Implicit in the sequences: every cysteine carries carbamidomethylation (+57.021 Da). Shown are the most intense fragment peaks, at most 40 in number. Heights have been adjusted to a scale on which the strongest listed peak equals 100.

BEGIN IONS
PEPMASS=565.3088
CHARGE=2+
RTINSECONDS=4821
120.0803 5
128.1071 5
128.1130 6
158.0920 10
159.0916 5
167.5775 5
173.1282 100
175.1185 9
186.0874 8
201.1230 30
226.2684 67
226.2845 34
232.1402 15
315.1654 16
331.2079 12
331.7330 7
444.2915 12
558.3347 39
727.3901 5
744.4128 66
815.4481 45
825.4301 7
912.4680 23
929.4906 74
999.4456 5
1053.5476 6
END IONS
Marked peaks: 175.1185 (y1) | 232.1402 (y2) | 331.2079 (y3) | 444.2915 (y4) | 558.3347 (y5) | 744.4128 (y6) | 815.4481 (y7) | 929.4906 (y8) | 201.1230 (b2) | 315.1654 (b3) | 158.0920 (y1-NH3) | 727.3901 (y6-NH3) | 912.4680 (y8-NH3) | 173.1282 (a2) | 186.0874 (internal-NA) | 159.0916 (immonium W)
Putative peptide: SLNAWNLVGR
Match probability: 0.99
Intensity explained: 76% | Bonds covered: 8 of 9 | Source protein: Eukaryotic translation initiation factor 3 subunit C (CHLRE_04g217550v5, A0A2K3DTD5) | Measured neutral mass: 1128.603 Da

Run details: Organisms in this study: Synechocystis sp. PCC 6803 and Chlamydomonas reinhardtii. Sample details: extract: co-immunoprecipitation eluate, in-gel trypsin digest. The protein sample was treated with trypsin for digestion. Tandem mass spectra were obtained by HCD.